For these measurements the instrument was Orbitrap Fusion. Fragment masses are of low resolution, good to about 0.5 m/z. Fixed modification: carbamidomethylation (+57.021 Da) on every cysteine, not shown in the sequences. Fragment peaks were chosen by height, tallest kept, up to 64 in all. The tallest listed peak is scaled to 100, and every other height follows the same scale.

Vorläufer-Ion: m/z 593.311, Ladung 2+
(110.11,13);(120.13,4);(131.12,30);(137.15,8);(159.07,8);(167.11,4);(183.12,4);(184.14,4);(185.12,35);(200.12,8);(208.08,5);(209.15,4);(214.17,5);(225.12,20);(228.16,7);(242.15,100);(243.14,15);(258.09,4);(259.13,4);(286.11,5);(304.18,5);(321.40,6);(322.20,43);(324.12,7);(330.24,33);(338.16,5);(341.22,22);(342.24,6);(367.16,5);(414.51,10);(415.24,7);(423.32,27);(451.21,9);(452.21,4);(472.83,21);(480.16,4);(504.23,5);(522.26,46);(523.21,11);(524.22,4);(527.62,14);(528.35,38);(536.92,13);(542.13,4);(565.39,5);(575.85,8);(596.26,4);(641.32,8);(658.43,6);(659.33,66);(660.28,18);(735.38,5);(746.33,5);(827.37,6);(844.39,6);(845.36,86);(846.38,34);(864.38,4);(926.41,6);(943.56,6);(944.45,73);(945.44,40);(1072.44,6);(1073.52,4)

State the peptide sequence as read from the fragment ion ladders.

Neutral mass 1184.607 Da (precursor m/z 593.311, 2+).

y ions: C-terminus first, starting mass water plus a proton (19.018):
y ion 185.12: +166.10 = a gap of unknown composition
y ion 322.20: +137.08 = H
y ion 451.21: +129.01 = E
y ion 522.26: +71.05 = A
y ion 659.33: +137.07 = H
y ion 845.36: +186.03 = W
y ion 944.45: +99.09 = V
y ion 1072.44: +127.99 = K/Q
Gap from the last y ion to MH+: 113.17 = L/I

The b series is read from the N-terminus and starts from a proton (1.007):
b2 242.15: +241.14 = a gap, perhaps K/Q + L/I
b3 341.22: +99.07 = V
b ion 735.38: +394.16 = a gap of unknown composition
b ion 864.38: +129.00 = E
Gap between the last b ion and the whole peptide (MH+, less water): 303.22 = a gap, perhaps F + R, or M(+15.99) + R

These steps get as far as L(K/Q)VWHAEH(166.10 Da), leaving the gaps open. Mass does not tell L from I, so L stands for either.

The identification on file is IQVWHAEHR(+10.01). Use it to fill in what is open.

The gap of 166.10 is R(+10.01), calculated 166.109.
Its calculated mass is 1184.608 Da, and the precursor gives 1184.607.

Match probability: 99%
Interpreted peaks: {"110.11": "immonium H", "159.07": "immonium W", "167.11": "y1-H2O", "185.12": "y1", "214.17": "a2", "225.12": "b2-NH3", "242.15": "b2", "304.18": "y2-H2O", "322.20": "y2", "324.12": "b3-NH3", "330.24": "y5 2+", "341.22": "b3", "423.32": "y6 2+", "451.21": "y3", "472.83": "y7 2+", "504.23": "y4-H2O", "522.26": "y4", "523.21": "y4 isotope", "536.92": "y8 2+", "641.32": "y5-H2O", "659.33": "y5", "660.28": "y5 isotope", "735.38": "b6", "827.37": "y6-H2O", "845.36": "y6", "846.38": "y6 isotope", "864.38": "b7", "926.41": "y7-H2O", "944.45": "y7", "945.44": "y7 isotope", "1072.44": "y8", "1073.52": "y8 isotope"}